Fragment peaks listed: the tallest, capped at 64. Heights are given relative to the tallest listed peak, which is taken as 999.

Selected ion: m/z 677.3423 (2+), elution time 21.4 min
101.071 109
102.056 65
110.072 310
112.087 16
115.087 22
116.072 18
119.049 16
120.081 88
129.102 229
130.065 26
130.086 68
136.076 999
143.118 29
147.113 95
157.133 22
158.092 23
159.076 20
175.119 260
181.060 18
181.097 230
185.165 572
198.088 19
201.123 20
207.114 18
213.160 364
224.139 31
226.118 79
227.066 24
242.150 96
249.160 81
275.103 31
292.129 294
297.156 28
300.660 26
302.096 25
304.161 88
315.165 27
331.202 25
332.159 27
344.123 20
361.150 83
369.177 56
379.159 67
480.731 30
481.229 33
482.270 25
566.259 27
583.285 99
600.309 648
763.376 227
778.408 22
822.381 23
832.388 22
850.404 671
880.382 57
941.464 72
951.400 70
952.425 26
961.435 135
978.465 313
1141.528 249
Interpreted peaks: 175.12 y1 +R; 304.16 y2 +E; 600.31 y5 +PQA; 300.66 y5++; 763.38 y6 +Y; 850.40 y7 +S; 978.47 y8 +Q; 1141.53 y9 +Y; 213.16 b2 +VL; 158.09 y1-NH3; 583.29 y5-NH3; 832.39 y7-H2O; 961.44 y8-NH3; 480.73 y8-H2O++; 481.23 y8-NH3++; 185.17 a2; 226.12 int(PQ); 292.13 int(YQ); 297.16 int(PQA); 361.15 int(YQS-H2O); 379.16 int(YQS); 101.07 imm. Q; 102.06 imm. E; 112.09 imm. R-NH3; 136.08 imm. Y
ID: VLYQSYPQAER
Match confidence: 0.99
Modified residues: none
Bonds covered: 7 of 10
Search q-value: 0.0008
Precursor neutral mass: 1352.670 Da
Order taken from the database: V1-L2, P7-A9

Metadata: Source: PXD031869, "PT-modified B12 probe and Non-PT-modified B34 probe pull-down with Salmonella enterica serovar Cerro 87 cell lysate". Sample origin: Salmonella enterica subsp. enterica serovar Cerro. Experimental condition: strain: Cerro 87; material: cell lysate pull-down; medium: LB; treatment: PT-modified DNA probe B12 pull-down. Digestion protease: trypsin. Note that the instrument was Q Exactive.